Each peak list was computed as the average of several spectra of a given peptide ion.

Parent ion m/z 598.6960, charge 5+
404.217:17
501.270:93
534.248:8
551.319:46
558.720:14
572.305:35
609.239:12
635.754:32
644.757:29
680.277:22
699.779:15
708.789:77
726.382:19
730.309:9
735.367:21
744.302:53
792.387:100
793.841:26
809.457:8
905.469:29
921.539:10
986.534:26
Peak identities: 404.217 [y4] | 501.270 [y5] | 558.720 [b11^2] | 572.305 [y6] | 609.239 [b12^2] | 635.754 [b13-18^2] | 644.757 [b13^2] | 680.277 [b14^2] | 699.779 [b15-18^2] | 708.789 [b15^2] | 735.367 [y7] | 744.302 [b16^2] | 792.387 [y8] | 793.841 [b17^2] | 905.469 [y9]
Sequence: DHDGHGTHTASTAAGAVVAGASLLGYAPGTAR
Estimated confidence: high
Mods: none; Calculated mass: 2988.4438 Da; Stretches of unproven order: D1-S11, V18-L23, G29-R32

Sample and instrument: Sampled organism(s): Zea mays. Method used for fragmentation: CID.